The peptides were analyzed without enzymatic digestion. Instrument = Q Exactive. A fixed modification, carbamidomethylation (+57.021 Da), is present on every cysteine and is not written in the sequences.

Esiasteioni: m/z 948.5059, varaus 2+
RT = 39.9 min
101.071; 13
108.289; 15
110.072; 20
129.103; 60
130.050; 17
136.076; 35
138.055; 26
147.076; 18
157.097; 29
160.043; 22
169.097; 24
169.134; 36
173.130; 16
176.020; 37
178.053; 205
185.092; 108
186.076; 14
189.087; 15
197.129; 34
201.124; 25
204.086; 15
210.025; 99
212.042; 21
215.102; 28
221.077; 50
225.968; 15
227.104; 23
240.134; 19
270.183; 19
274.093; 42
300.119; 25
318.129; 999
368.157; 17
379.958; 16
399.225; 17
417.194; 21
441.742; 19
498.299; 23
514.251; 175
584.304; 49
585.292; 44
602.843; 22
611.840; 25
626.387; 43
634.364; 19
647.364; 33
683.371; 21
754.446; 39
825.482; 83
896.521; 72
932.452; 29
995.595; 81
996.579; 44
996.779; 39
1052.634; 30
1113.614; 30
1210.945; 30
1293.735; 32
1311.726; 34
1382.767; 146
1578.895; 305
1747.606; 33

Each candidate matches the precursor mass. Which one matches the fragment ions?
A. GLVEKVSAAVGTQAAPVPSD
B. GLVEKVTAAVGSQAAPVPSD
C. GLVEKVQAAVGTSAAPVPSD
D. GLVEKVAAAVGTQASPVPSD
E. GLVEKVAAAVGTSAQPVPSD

C = GLVEKVQAAVGTSAAPVPSD. Count the b and y ions that match: 11 for A, 11 for B, 16 for C, 11 for D and 11 for E.

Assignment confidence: near certain
Explained peaks: Imm-Q 101.07; int(VG-CO) 129.10; int(VG) 157.10; int(AP) 169.10; int(PV-CO) 169.13; int(PS) 185.09; int(TS) 189.09; int(PV) 197.13; y2 221.08; int(AAP) 240.13; b3 270.18; y3-H2O 300.12; y3 318.13; b4 399.23; y4 417.19; b10++ 498.30; y5 514.25; y6 585.29; b13-H2O++ 611.84; b6 626.39; b14-H2O++ 647.36; b15-NH3++ 683.37; b7 754.45; b8 825.48; b9 896.52; b10 995.60; b14-H2O 1293.74; b14 1311.73; b15 1382.77; b17 1578.90